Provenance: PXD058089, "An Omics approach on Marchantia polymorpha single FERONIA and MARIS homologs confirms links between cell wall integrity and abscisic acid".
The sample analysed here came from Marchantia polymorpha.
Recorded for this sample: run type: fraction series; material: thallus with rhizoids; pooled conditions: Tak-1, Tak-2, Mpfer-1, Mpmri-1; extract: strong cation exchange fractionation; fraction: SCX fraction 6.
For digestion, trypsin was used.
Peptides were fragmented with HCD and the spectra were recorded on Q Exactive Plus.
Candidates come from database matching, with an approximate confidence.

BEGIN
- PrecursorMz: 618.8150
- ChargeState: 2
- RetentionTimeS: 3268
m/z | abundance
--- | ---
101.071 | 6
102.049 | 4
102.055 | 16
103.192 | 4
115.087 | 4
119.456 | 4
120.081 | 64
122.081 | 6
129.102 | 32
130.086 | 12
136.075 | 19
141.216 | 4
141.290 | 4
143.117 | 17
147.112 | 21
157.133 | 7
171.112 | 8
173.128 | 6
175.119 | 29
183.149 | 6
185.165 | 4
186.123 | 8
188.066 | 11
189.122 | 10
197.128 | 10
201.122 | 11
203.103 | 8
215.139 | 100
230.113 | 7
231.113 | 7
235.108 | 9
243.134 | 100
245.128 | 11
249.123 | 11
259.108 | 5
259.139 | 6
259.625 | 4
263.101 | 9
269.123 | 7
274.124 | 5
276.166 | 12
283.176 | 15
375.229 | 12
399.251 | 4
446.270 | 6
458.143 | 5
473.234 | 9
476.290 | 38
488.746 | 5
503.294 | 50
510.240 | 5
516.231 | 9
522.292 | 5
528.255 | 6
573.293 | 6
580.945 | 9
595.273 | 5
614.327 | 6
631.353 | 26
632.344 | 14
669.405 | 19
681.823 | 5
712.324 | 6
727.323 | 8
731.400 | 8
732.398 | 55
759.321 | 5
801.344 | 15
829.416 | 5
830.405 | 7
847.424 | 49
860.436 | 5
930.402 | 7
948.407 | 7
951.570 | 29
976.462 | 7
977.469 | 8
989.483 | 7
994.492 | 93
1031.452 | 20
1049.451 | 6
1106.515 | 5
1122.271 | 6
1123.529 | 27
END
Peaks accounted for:
y1+ 175.12
y2+ 276.17
y3+ 375.23
y4+ 446.27
y5+ 503.29
y6+ 631.35
y7+ 732.40
y8+ 847.42
y9+ 994.49
y10+ 1123.53
b2+ 243.13
y2-NH3+ 259.14
y6-NH3+ 614.33
y8-H2O+ 829.42
y8-NH3+ 830.41
y9-NH3+ 977.47
y9-H2O++ 488.75
y10-NH3+ 1106.52
a2+ 215.14
internal AV-CO 143.12
internal AV 171.11
internal VT-CO 173.13
internal VT 201.12
internal TQ 230.11
internal FD-CO 235.11
internal FD 263.10
immonium Q 101.07
immonium E 102.06
immonium F 120.08
First choice: IEFDTQGAVTR
Match confidence: confident, 99%
Elemental formula: C53H85N15O19
Theoretical neutral mass: 1235.6146 Da
Error: +0.7 ppm
Cleavages seen: 10 of 10
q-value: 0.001